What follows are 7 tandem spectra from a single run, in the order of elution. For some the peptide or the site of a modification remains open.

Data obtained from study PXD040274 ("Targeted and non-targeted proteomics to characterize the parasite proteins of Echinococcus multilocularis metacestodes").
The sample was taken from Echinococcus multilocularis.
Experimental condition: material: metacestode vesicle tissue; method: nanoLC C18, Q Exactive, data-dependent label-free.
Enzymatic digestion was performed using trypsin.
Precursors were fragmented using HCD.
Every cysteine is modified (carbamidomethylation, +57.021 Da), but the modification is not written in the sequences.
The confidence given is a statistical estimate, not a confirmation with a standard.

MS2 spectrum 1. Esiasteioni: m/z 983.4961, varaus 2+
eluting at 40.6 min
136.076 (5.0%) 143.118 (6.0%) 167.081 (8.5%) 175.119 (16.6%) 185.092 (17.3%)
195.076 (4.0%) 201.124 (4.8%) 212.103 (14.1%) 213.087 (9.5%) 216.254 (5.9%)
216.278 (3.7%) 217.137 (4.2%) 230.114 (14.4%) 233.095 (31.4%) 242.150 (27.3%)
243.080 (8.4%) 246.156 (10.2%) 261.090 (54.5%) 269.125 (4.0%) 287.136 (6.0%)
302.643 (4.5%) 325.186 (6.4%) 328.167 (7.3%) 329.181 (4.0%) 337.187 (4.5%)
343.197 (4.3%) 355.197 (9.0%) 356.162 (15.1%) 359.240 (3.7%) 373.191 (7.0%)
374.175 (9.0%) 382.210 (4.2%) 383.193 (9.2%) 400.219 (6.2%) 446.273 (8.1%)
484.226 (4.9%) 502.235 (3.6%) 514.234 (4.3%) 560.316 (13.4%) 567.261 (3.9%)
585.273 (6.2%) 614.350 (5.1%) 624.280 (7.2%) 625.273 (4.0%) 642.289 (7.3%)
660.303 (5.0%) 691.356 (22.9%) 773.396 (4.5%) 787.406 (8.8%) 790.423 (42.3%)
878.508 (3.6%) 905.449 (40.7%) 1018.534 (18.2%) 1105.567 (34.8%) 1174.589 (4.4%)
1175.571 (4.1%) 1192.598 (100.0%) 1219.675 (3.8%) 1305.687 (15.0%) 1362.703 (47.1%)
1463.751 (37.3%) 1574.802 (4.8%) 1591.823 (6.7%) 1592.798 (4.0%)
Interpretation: EMIQTGISSIDVMNSIAR selected as M+1, confident, 99%
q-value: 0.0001; Protein's organism: Echinococcus multilocularis; Neutral mass: 1964.978 Da (M+1 peak)
Peak labels: y11 (1192.598), b2 (261.090), y13 (1362.703), y7 (790.423), y8 (905.449), y14 (1463.751), y10 (1105.567), a2 (233.095), internal IQ (242.150), y6 (691.356), y9 (1018.534), y1 (175.119), b3-H2O (356.162), y12 (1305.687), internal QT (230.114), internal QT-H2O (212.103), y5 (560.316), y2 (246.156), b3 (374.175), y15-H2O 2+ (787.406), b2-H2O (243.080), y4 (446.273), b6-H2O (642.289), internal MIQ (373.191), y15 (1591.823), internal IQT-H2O (325.186), b5-H2O (585.273), internal IQTG (400.219), internal QTG (287.136), b6 (660.303), b4-H2O (484.226), internal IS (201.124), y11-H2O (1174.589), internal IQT (343.197), b11 (1175.571), internal QTG-H2O (269.125), y3 (359.240), b4 (502.235)

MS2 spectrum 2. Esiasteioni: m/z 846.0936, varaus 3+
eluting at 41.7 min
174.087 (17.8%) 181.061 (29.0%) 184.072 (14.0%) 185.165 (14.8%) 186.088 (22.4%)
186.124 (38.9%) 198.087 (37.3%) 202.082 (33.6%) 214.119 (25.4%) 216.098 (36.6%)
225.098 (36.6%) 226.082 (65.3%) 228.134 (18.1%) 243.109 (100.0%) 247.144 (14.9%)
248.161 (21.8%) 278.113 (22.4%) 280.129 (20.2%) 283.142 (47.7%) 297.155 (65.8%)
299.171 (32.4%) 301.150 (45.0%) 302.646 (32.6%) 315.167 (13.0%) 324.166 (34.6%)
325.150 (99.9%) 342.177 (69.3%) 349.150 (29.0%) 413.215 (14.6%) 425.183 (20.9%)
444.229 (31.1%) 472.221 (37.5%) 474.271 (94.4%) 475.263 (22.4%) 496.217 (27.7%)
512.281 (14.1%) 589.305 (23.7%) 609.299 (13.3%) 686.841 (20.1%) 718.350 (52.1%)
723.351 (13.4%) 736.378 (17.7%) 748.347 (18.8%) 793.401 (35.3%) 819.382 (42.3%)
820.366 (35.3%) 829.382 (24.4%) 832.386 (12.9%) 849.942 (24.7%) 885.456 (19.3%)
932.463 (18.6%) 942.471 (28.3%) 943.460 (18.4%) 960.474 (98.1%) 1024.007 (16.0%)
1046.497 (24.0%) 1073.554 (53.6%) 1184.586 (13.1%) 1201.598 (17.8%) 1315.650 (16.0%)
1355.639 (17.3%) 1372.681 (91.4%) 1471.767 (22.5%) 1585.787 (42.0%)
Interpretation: QNVFYNAINVGNQLIEEDNRGK selected as M+1, confident, 99%
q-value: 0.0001; Protein's organism: Echinococcus multilocularis; Neutral mass: 2535.259 Da (M+1 peak)
Peak labels: b2 (243.109), b3-NH3 (325.150), y8 (960.474), y4 (474.271), y12 (1372.681), b3 (342.177), b2-NH3 (226.082), y9 (1073.554), y6 (718.350), b7-H2O (819.382), y14 (1585.787), y2-H2O (186.124), b4-NH3 (472.221), b2-H2O (225.098), b7-NH3 (820.366), y14 2+ (793.401), b3-H2O (324.166), internal NAI (299.171), internal YNA (349.150), y17 2+ (942.471), internal FYNA (496.217), internal NV (214.119), y15 2+ (849.942), y7-H2O (829.382), b9-H2O (1046.497), y5 (589.305), y13 (1471.767), internal NA (186.088), internal YN (278.113), internal FYN (425.183), y12 2+ (686.841), y16 2+ (885.456), b6-H2O (748.347), b8-H2O (932.463), y8-NH3 (943.460), internal IN (228.134), y10 (1201.598), y13 2+ (736.378), y12-NH3 (1355.639), y18 2+ (1024.007), y11 (1315.650), internal VF (247.144), internal NAIN (413.215), y10-NH3 (1184.586)

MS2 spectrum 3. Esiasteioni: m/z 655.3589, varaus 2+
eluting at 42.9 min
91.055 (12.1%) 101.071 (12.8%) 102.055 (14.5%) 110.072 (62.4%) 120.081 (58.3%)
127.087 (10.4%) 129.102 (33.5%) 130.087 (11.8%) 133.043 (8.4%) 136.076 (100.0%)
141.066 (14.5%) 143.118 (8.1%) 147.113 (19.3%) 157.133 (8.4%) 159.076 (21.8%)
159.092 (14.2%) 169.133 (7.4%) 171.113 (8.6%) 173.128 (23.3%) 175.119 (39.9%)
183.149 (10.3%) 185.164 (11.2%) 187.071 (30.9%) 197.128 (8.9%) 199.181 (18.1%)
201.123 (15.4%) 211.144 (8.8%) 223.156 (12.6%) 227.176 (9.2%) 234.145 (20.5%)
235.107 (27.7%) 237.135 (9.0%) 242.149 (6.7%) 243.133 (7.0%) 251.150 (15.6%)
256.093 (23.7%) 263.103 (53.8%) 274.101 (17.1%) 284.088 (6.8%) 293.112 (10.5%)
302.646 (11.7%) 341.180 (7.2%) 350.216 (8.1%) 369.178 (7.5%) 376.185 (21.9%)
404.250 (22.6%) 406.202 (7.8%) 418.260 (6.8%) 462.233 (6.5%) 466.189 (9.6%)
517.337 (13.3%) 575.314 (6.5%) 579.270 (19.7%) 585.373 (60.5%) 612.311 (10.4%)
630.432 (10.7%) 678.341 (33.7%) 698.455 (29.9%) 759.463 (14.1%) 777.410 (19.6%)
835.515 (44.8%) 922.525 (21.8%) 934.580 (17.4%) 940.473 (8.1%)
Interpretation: GESLYELLGISK selected as M+1, confident, 99%
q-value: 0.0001; Protein's organism: Echinococcus multilocularis; Neutral mass: 1308.703 Da (M+1 peak)
Peak labels: imm Y (136.076), y1-H2O (129.102), b2 (187.071), b3-H2O (256.093), y4 (404.250), a2 (159.076), y8 (922.525), y2 (234.145), y1 (147.113), b3 (274.101), imm E (102.055), y7 (759.463), y5 (517.337), y1-NH3 (130.087), b4-H2O (369.178)

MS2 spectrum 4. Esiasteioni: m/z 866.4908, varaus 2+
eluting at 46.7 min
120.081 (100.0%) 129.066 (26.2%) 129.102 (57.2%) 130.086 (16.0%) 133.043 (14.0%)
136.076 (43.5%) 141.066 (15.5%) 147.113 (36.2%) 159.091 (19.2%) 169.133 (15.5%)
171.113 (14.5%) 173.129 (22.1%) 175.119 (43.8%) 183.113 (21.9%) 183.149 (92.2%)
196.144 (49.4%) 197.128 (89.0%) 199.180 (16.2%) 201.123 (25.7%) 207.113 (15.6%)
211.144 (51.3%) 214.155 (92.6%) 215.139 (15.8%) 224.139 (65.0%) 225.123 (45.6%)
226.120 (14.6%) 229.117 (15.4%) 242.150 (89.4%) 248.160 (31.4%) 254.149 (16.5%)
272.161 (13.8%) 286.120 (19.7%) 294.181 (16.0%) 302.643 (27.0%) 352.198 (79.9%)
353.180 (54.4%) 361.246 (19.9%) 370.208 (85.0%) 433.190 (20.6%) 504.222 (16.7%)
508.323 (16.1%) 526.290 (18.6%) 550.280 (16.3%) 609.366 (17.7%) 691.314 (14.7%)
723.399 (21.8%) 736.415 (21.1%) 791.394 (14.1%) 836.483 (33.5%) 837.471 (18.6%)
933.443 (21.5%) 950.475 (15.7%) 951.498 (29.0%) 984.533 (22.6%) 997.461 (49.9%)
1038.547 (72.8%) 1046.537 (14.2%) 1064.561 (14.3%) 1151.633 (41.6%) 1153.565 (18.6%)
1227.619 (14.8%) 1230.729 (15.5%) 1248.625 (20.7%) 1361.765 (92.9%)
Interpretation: QLQPIISDLNTFLTK selected as M+1, confident, 99%
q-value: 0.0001; Protein's organism: Echinococcus multilocularis; Neutral mass: 1730.967 Da (M+1 peak)
Peak labels: imm F (120.081), y12 (1361.765), a2 (214.155), internal PI-CO (183.149), b2 (242.150), internal LT-H2O (197.128), b3 (370.208), b3-H2O (352.198), y9 (1038.547), b2-H2O (224.139), y1-H2O (129.102), b3-NH3 (353.180), internal PI (211.144), b2-NH3 (225.123), y10 (1151.633), y1 (147.113), y7 (836.483), y2 (248.160), y8 (951.498), internal IS (201.123), internal IS-CO (173.129), internal IS-H2O (183.113), y6 (723.399), y13-H2O 2+ (736.415), y3 (361.246), internal PIISD (526.290), y5 (609.366), y4 (508.323), y1-NH3 (130.086), internal LT (215.139), internal DL (229.117), internal QP (226.120)

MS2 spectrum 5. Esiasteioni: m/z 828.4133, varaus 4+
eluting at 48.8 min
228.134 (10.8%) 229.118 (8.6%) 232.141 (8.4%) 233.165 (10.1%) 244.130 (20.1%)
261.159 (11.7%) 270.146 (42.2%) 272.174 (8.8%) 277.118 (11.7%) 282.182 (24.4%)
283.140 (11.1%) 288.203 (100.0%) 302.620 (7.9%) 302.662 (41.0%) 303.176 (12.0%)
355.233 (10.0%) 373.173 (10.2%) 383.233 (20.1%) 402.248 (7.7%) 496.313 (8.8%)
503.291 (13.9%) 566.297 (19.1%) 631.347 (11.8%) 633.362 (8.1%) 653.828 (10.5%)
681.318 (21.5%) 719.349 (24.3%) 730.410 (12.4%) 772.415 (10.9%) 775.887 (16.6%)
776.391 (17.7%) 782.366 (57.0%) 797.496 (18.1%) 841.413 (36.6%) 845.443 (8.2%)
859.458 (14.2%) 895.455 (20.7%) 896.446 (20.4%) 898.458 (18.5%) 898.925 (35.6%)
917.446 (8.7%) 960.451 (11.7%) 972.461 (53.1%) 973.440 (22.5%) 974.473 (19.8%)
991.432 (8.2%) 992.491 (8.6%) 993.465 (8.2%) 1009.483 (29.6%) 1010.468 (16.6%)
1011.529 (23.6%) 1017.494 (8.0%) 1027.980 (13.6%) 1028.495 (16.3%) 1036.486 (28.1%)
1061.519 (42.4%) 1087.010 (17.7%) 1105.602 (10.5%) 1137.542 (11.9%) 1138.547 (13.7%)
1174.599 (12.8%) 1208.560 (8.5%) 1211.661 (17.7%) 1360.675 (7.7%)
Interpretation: TPALIFEYVDNKDFKDLYQNLTDYDIR selected as M+1, likely, 80% or TPALIFEYVDNKDFKDLYQN(+0.98)LTDYDIR, unlikely, 5%
Protein's organism: Echinococcus multilocularis; Neutral mass: 3309.624 Da (M+1 peak)
Peak labels (first sequence): y2 (288.203), y6 (782.366), b3 (270.146), y8 (1009.483), internal PAL (282.182), y5 (681.318), y7 (895.455), b4 (383.233), y4 (566.297), y18 2+ (1138.547), y9 (1137.542), b7 (772.415), a4 (355.233), b5 (496.313)

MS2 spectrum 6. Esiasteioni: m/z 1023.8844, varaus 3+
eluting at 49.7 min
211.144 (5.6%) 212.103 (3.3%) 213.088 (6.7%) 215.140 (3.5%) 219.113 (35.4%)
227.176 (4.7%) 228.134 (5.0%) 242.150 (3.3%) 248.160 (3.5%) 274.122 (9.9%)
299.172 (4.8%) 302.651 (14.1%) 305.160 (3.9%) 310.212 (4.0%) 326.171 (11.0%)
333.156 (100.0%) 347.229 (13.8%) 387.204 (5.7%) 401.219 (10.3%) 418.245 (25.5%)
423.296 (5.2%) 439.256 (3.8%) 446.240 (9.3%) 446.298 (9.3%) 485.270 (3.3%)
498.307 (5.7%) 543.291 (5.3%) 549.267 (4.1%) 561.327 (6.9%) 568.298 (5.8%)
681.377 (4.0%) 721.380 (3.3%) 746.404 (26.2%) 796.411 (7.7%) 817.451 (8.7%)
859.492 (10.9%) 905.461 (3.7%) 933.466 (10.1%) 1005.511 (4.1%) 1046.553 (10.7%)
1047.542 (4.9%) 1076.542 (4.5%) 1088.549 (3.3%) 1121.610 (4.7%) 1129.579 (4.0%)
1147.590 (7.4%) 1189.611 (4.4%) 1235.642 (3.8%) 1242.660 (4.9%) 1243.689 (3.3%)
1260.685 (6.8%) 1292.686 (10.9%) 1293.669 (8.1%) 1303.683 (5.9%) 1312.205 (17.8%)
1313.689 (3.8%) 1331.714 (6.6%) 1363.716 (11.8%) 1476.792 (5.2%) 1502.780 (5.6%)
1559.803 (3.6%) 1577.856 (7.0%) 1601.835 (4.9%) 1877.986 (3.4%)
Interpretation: FANIPDLLELDHLTIAGNVYIGQDVSLK selected as M+1, confident, 99%
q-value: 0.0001; Protein's organism: Echinococcus multilocularis; Neutral mass: 3068.631 Da (M+1 peak)
Peak labels: b3 (333.156), b2 (219.113), y7 (746.404), a4 (418.245), y24 2+ (1312.205), y3 (347.229), y13 (1363.716), internal IPD (326.171), y12 (1292.686), y8 (859.492), y4 (446.298), b4 (446.240), y15 (1577.856), y5 (561.327), internal PD (213.088), internal PDLLE (568.298), internal IP (211.144), b5 (543.291), y14 (1476.792), internal NI (228.134), internal ANI (299.172), internal LL (227.176), y10 (1121.610), y9-NH3 (1005.511), internal PDLLEL (681.377), a3 (305.160), internal IPDL (439.256), y4-NH3 2+ (215.140), internal IAG (242.150)

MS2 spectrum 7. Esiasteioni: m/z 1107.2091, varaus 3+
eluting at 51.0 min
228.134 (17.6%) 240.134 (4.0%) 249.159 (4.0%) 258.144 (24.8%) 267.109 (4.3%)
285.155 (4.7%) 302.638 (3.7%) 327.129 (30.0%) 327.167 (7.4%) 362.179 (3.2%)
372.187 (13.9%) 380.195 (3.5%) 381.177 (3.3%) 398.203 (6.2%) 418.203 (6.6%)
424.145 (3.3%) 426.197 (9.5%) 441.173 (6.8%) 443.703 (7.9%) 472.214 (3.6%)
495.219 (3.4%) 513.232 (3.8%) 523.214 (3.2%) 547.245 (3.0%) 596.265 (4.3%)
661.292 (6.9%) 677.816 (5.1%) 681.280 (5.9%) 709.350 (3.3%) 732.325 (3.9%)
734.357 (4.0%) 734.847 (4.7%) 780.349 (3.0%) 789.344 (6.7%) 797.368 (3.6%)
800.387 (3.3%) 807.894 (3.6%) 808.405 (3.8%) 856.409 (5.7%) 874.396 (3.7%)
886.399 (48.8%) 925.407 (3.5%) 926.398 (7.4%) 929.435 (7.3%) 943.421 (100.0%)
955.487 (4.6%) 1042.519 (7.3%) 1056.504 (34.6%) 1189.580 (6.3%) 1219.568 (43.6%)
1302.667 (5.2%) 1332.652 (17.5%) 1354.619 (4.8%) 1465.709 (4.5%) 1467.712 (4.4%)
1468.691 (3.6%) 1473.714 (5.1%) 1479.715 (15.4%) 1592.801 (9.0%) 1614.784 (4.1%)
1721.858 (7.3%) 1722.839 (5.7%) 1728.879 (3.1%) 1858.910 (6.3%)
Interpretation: SGINPNDVSFVDTLHELFIYIGPGANENER selected as M+2, confident, 99%
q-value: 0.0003; Protein's organism: Echinococcus multilocularis; Neutral mass: 3318.605 Da (M+2 peak)
Peak labels: y9 (943.421), y8 (886.399), y11 (1219.568), y10 (1056.504), internal PND (327.129), b3 (258.144), internal IN (228.134), y12 (1332.652), y13 (1479.715), b4 (372.187), internal PNDV (426.197), y14 (1592.801), y8 2+ (443.703), y9-NH3 (926.398), y15 (1721.858), y5 (661.292), internal NPND (441.173), y7 (789.344), y3 (418.203), y16 (1858.910), b7-NH3 (681.280), y26 2+ (1473.714), internal GIN (285.155), internal HE (267.109), b3-H2O (240.134), y6 (732.325), internal PNDVS (513.232), y9 2+ (472.214), internal LHE (380.195), y9-H2O (925.407), internal LHE-H2O (362.179), b8-NH3 (780.349), y4 (547.245)